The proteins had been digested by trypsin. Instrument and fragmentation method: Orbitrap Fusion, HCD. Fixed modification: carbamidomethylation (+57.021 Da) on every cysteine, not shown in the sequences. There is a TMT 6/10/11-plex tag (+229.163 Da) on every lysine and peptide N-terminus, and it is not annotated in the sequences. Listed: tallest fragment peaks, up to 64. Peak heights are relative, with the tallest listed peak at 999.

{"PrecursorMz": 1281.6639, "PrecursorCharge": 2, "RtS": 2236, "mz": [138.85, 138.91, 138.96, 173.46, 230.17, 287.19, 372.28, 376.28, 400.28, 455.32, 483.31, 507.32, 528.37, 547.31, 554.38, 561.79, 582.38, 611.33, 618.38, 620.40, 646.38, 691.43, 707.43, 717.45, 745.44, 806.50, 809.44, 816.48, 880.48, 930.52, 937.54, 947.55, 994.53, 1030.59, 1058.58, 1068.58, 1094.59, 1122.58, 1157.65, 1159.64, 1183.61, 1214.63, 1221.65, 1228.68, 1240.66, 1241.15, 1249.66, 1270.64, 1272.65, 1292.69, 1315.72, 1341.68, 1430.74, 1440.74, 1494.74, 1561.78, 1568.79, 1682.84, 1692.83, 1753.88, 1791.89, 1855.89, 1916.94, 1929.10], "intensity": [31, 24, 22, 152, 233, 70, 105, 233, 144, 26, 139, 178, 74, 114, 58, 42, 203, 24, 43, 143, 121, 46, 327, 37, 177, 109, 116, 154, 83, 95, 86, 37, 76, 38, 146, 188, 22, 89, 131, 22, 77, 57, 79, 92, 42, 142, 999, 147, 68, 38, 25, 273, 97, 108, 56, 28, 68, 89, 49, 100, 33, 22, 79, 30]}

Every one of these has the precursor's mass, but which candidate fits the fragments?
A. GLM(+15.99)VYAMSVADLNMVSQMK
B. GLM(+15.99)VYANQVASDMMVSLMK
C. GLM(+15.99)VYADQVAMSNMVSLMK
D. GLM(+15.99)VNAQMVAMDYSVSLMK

Best fit: B

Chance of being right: 99%
Interpreted peaks:
| m/z | ion |
|---|---|
| 230.17 | cleaved tag |
| 287.19 | b1 |
| 372.28 | a2 |
| 376.28 | y1 |
| 400.28 | b2 |
| 483.31 | b3-CH4SO |
| 507.32 | y2 |
| 547.31 | b3 |
| 582.38 | b4-CH4SO |
| 618.38 | a4 |
| 620.40 | y3 |
| 646.38 | b4 |
| 707.43 | y4 |
| 745.44 | b5-CH4SO |
| 806.50 | y5 |
| 809.44 | b5 |
| 816.48 | b6-CH4SO |
| 880.48 | b6 |
| 930.52 | b7-CH4SO |
| 937.54 | y6 |
| 994.53 | b7 |
| 1058.58 | b8-CH4SO |
| 1068.58 | y7 |
| 1094.59 | a8 |
| 1122.58 | b8 |
| 1157.65 | b9-CH4SO |
| 1183.61 | y8 |
| 1221.65 | b9 |
| 1228.68 | b10-CH4SO |
| 1249.66 | p-CH4SO(2+) |
| 1270.64 | y9 |
| 1272.65 | p-H2O(2+) |
| 1292.69 | b10 |
| 1315.72 | b11-CH4SO |
| 1341.68 | y10 |
| 1430.74 | b12-CH4SO |
| 1440.74 | y11 |
| 1494.74 | b12 |
| 1561.78 | b13-CH4SO |
| 1568.79 | y12 |
| 1682.84 | y13 |
| 1692.83 | b14-CH4SO |
| 1753.88 | y14 |
| 1791.89 | b15-CH4SO |
| 1855.89 | b15 |
| 1916.94 | y15 |